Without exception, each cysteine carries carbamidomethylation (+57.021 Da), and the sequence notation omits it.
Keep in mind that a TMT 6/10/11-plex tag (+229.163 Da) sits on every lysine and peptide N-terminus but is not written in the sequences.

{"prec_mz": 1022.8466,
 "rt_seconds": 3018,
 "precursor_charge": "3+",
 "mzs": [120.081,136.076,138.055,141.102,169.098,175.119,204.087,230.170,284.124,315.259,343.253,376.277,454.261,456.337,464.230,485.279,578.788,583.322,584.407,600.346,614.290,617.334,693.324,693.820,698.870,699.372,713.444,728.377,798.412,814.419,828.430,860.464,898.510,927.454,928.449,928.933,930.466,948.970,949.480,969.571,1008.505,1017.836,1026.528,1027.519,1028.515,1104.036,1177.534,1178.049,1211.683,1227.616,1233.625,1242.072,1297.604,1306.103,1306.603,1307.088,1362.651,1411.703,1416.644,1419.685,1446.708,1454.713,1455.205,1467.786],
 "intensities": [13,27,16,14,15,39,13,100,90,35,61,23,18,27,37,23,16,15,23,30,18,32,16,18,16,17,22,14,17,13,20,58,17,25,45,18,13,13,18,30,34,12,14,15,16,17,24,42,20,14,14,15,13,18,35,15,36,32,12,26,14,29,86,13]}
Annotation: 175.119 [y1] | 600.346 [y5] | 860.464 [y7] | 1227.616 [y10] | 1411.703 [y12] | 1177.534 [y20++] | 1242.072 [y21++] | 1306.103 [y22++] | 1362.651 [y23++] | 343.253 [b1] | 456.337 [b2] | 584.407 [b3] | 713.444 [b4] | 898.510 [b6] | 969.571 [b7] | 485.279 [y4-H2O] | 583.322 [y5-NH3] | 1297.604 [y11-NH3] | 315.259 [a1] | 120.081 [imm. F] | 136.076 [imm. Y] | 230.170 [whole tag] | 1306.603 [y22++ isotope]
Match: LLQEGQALEYVCPSGFYPYPVQTR with a sodium ion in place of a proton (+21.982 Da); the site is not settled
Chance of being right: 0.40
Neutral mass: 3065.518 Da

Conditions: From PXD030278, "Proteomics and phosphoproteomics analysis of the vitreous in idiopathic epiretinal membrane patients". The analysed material came from Homo sapiens. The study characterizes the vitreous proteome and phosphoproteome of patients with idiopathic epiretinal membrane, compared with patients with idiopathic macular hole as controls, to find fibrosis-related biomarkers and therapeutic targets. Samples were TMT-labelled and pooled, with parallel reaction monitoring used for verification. Conditions of this sample: material: vitreous humor. For digestion, trypsin was used. Measured on Orbitrap Exploris 480 (HCD).